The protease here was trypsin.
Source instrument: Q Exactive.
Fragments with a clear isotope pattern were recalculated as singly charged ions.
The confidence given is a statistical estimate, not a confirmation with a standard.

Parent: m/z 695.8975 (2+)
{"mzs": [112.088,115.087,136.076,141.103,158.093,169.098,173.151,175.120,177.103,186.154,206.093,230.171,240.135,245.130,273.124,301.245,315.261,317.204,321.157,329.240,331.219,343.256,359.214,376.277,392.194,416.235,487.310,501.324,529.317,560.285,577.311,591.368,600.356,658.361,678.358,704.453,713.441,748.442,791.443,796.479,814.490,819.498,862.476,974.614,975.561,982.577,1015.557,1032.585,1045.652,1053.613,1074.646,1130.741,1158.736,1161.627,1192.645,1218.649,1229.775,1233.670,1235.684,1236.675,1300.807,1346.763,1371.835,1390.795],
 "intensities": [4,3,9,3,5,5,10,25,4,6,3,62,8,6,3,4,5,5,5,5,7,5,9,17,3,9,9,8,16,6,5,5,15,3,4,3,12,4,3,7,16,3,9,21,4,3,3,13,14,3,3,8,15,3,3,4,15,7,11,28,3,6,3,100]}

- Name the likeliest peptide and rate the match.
  #1 (tmt)-EGIAITPAAYR	0.99

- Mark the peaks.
  112.088 (immonium R-NH3); 136.076 (immonium Y); 158.093 (y1-NH3+); 175.120 (y1+); 230.171 (cleaved tag); 240.135 (int(PAA)); 321.157 (y2-NH3+); 331.219 (a1+); 359.214 (b1+); 392.194 (y3-NH3+); 416.235 (b2+); 501.324 (a3+); 529.317 (b3+); 560.285 (y5-NH3+); 577.311 (y5+); 600.356 (b4+); 678.358 (y6+); 713.441 (b5+); 791.443 (y7+); 796.479 (b6-H2O+); 814.490 (b6+); 862.476 (y8+); 975.561 (y9+); 982.577 (b8+); 1015.557 (y10-NH3+); 1032.585 (y10+); 1053.613 (b9+); 1390.795 (parent+)

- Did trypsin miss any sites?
  It has none.

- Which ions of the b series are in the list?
  b1, b2, b3, b4, b5, b6, b8 and b9.

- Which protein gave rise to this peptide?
  Probable extra-cytoplasmic solute receptor (H16_A1883, Q0KAI7), residues 167 to 177.

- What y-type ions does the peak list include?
  y1, y5, y6, y7, y8, y9 and y10.